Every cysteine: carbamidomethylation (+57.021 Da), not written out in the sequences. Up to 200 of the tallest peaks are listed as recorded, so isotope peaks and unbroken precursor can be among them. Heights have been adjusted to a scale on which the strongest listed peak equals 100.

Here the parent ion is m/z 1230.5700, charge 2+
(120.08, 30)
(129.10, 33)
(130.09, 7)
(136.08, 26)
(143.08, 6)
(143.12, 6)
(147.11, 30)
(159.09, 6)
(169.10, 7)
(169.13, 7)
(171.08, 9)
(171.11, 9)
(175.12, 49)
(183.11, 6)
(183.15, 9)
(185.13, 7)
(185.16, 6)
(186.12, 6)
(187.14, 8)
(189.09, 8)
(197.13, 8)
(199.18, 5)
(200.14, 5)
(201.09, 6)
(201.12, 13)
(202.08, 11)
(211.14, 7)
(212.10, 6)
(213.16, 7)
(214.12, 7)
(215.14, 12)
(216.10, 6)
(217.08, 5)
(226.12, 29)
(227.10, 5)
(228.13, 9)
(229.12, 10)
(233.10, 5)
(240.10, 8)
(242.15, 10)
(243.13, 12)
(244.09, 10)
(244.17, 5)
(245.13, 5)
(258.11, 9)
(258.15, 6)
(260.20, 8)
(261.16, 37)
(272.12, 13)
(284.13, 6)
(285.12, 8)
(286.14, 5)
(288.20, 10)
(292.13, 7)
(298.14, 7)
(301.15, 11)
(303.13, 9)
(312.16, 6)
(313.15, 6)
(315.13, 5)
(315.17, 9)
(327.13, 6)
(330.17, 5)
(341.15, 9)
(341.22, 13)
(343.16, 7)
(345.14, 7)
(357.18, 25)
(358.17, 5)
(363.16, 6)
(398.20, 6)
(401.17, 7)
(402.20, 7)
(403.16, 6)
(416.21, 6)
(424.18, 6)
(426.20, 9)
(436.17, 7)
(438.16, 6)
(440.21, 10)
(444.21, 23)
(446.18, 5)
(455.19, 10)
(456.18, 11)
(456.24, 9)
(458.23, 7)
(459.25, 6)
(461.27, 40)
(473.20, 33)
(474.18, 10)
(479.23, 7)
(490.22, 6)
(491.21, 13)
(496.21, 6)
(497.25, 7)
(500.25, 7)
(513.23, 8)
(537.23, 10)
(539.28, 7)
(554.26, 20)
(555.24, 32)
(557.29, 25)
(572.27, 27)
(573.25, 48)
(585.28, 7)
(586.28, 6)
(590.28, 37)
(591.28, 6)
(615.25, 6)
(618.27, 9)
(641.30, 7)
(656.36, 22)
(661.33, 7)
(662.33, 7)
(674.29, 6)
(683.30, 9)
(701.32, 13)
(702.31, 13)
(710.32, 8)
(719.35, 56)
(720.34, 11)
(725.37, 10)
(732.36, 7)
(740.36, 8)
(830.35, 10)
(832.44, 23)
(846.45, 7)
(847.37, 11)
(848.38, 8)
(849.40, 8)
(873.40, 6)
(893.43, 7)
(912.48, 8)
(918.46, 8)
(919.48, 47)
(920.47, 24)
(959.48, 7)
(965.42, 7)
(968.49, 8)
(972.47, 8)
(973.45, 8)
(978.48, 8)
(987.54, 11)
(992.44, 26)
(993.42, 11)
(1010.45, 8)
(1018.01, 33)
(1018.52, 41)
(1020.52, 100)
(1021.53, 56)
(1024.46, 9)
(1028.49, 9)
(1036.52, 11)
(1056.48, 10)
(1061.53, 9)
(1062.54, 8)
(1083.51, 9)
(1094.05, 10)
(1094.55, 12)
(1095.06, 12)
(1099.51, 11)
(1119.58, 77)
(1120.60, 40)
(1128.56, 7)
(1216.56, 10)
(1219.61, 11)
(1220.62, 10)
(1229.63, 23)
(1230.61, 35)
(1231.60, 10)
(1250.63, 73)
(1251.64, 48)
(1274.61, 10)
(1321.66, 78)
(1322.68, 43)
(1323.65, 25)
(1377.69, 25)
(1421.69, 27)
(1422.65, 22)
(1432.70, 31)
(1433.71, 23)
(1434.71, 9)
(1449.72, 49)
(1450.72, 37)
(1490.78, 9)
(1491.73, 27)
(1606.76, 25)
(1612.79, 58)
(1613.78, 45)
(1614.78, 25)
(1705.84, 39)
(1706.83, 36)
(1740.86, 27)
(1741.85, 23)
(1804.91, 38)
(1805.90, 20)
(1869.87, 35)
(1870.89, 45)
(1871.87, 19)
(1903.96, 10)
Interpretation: TSTSNVEQYQAMVTSLEESLNK isolated at M+1 85%
Modified residues: none | Theoretical neutral mass: 2458.1533 Da | Intensity explained: 50% | Backbone bonds with an ion: 17 of 21 | Protein: Nucleoprotein TPR (TPR, P12270) | Taxon: Homo sapiens
Fragment ions: 129.10 = y(1)-H2O | 130.09 = y(1)-NH3 | 136.08 = immonium Y | 147.11 = y(1) | 171.08 = b(2)-H2O | 183.11 = VT-H2O internal | 186.12 = NV-CO internal | 189.09 = b(2) | 200.14 = LN-CO internal | 201.12 = VT internal | 202.08 = SN internal | 214.12 = NV internal | 215.14 = LE-CO internal | 217.08 = ES internal | 228.13 = LN internal | 229.12 = VE internal | 240.10 = EQ-H2O internal | 243.13 = LE internal | 258.11 = EQ internal | 261.16 = y(2) | 272.12 = b(3)-H2O | 285.12 = TSN-H2O internal | 292.13 = QY internal | 301.15 = SNV internal | 303.13 = TSN internal | 312.16 = SLE-H2O internal | 315.17 = SLN internal | 330.17 = SLE internal | 343.16 = NVE internal | 357.18 = VEQ internal | 363.16 = YQA internal | 461.27 = y(4) | 473.20 = b(5)-H2O | 474.18 = b(5)-NH3 | 491.21 = b(5) | 572.27 = b(6)-H2O | 573.25 = b(6)-NH3 | 590.28 = b(6) | 591.28 = b(6) iso1 | 661.33 = y(12)++ | 701.32 = b(7)-H2O | 702.31 = b(7)-NH3 | 719.35 = y(6) | 725.37 = y(13)++ | 830.35 = b(8)-NH3 | 832.44 = y(7) | 847.37 = b(8) | 919.48 = y(8) | 992.44 = b(9)-H2O | 993.42 = b(9)-NH3 | 1010.45 = b(9) | 1020.52 = y(9) | 1021.53 = y(9) iso1 | 1119.58 = y(10) | 1250.63 = y(11) | 1251.64 = y(11) iso1 | 1321.66 = y(12) | 1432.70 = y(13)-NH3 | 1433.71 = y(13)-NH3 iso1 | 1434.71 = y(13)-NH3 iso2 | 1449.72 = y(13) | 1450.72 = y(13) iso1 | 1612.79 = y(14) | 1613.78 = y(14) iso1 | 1614.78 = y(14) iso2 | 1740.86 = y(15) | 1741.85 = y(15) iso1 | 1869.87 = b(17)

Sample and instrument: The sample analysed here came from Homo sapiens. Peptides were generated by digestion with trypsin. Precursors were fragmented using HCD.